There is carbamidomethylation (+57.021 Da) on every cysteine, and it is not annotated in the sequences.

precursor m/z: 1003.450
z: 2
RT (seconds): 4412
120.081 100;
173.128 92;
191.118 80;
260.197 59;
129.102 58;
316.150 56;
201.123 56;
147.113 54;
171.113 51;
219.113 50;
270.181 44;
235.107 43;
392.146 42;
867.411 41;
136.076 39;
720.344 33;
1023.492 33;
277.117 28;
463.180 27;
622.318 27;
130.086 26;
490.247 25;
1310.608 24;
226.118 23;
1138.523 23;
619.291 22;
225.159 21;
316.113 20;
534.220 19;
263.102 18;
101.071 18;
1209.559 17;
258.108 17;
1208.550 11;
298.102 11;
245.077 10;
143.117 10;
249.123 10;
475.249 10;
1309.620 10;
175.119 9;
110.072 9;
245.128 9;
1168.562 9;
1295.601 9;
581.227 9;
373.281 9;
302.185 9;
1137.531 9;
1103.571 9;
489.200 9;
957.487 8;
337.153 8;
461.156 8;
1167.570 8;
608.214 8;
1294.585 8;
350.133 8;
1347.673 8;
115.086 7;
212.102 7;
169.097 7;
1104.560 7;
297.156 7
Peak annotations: 147.113 (y1), 260.197 (y2), 490.247 (y4), 619.291 (y5), 720.344 (y6), 867.411 (y7), 1023.492 (y9), 1137.531 (y10), 1309.620 (y12), 219.113 (b2), 463.180 (b4), 534.220 (b5), 129.102 (y1-H2O), 130.086 (y1-NH3), 191.118 (a2), 235.107 (internal AY), 245.077 (internal ED), 249.123 (internal FT), 277.117 (internal FE), 298.102 (internal EDA-H2O), 316.113 (internal EDA), 350.133 (internal DAY), 392.146 (internal FED), 120.081 (F immonium), 136.076 (Y immonium)
Sequences that fit:
1. AFEDAYTANGVFTEDDLK - high
Modifications: none; Elemental formula: C89H128N20O33; Theoretical neutral mass: 2004.8953 Da; Explained intensity: 55%; Taxon: Phaeodactylum tricornutum; Neutral mass: 2004.885 Da

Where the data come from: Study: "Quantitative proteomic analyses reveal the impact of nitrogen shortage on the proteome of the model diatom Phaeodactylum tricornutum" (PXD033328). Origin (species): Phaeodactylum tricornutum. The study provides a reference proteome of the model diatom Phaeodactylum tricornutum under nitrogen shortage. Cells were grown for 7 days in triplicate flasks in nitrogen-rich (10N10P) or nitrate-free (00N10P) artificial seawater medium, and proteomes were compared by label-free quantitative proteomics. Experimental condition: strain: Pt1 CCMP2561; material: cells; time: 7 days. Digestion of the proteins employed trypsin. Peptides were fragmented with HCD and the spectra were recorded on Q Exactive HF.